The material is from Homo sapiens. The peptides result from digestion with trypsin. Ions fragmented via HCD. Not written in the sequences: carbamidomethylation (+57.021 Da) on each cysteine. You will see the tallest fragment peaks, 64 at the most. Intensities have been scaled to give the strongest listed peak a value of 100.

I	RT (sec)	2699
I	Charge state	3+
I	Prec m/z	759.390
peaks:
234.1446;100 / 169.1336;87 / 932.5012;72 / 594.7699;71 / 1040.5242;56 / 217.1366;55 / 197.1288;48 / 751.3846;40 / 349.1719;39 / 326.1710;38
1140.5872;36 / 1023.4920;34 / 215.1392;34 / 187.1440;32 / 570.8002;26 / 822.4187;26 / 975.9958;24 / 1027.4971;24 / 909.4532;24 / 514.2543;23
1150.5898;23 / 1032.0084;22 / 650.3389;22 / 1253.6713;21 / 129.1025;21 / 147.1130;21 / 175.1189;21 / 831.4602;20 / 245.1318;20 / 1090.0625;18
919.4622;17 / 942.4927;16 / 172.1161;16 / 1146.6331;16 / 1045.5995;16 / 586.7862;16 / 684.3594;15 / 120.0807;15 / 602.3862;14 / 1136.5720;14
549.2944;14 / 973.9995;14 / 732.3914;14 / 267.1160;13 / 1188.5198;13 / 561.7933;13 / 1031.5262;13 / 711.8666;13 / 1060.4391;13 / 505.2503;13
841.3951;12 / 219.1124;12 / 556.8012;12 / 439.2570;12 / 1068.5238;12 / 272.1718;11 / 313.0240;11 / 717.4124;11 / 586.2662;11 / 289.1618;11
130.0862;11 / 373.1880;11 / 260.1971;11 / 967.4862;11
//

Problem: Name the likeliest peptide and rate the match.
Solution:
1. PVELSDRETLLNSATTSLN[Deamidated]SK, near certain, 99%

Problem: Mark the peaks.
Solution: 129.1025 [y1-H2O], 130.0862 [y1-NH3], 147.1130 [y1], 169.1336 [a2], 187.1440 [int(TL-CO)], 197.1288 [b2], 215.1392 [int(TL)], 234.1446 [y2], 326.1710 [b3], 349.1719 [y3], 439.2570 [b4], 505.2503 [b9-H2O^2], 514.2543 [b9^2], 549.2944 [y5], 561.7933 [b10-H2O^2], 570.8002 [b10^2], 650.3389 [y6], 684.3594 [b12^2], 751.3846 [y7], 822.4187 [y8], 909.4532 [y9], 919.4622 [y17^2], 967.4862 [y18-NH3^2], 975.9958 [y18^2], 1023.4920 [y10], 1027.4971 [b9], 1031.5262 [y19-H2O^2], 1032.0084 [y19-NH3^2], 1040.5242 [y19^2], 1090.0625 [y20^2], 1136.5720 [y11], 1140.5872 [b10], 1253.6713 [b11]

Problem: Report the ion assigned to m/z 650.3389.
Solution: m/z 650.3389 is due to y6, that is, the last 6 residues (TSLNSK), charge 1+.